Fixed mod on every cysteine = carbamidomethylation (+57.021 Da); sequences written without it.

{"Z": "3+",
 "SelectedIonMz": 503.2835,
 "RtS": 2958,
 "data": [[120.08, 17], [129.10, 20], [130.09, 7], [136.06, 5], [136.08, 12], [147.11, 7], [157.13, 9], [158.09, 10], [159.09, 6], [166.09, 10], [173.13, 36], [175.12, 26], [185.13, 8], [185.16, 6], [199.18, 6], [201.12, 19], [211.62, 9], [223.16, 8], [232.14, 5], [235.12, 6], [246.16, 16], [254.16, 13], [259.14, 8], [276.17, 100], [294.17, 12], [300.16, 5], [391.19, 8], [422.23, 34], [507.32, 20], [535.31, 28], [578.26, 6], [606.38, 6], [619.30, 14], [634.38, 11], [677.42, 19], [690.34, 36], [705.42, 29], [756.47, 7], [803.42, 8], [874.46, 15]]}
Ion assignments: 175.12 = y1 +R | 276.17 = y2 +T | 391.19 = y3 +D | 619.30 = y5 +DI | 690.34 = y6 +A | 803.42 = y7 +I | 874.46 = y8 +A | 294.17 = b2 +RH | 422.23 = b3 +Q | 211.62 = b3^2 | 535.31 = b4 +I | 634.38 = b5 +V | 705.42 = b6 +A | 158.09 = y1-NH3 | 259.14 = y2-NH3 | 507.32 = a4 | 606.38 = a5 | 677.42 = a6 | 157.13 = int. AI-CO | 185.13 = int. AI | 300.16 = int. IAD
Likeliest peptide: RHQIVAIADIDTR - very strong
Modified residues: none; Molecular formula: C64H110N22O20; Intensity explained: 66%; Bonds covered: 10 of 12; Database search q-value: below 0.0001; Protein match: Carbamoyl phosphate synthase small chain (carA, B4F2U0); Protein's organism: Proteus mirabilis; Precursor neutral mass: 1506.829 Da

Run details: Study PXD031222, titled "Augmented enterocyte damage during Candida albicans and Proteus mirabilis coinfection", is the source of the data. Species in the dataset: Candida albicans and Proteus mirabilis HI4320. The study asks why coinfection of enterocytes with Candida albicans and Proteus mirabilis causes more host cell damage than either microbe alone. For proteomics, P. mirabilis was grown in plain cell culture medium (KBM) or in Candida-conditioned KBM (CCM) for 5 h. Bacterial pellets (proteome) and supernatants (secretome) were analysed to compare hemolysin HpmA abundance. The sample: strain: HI4320; medium: KBM cell culture medium; treatment: none (unconditioned medium); time: 5 h. Protease: trypsin. Data acquired on Q Exactive HF.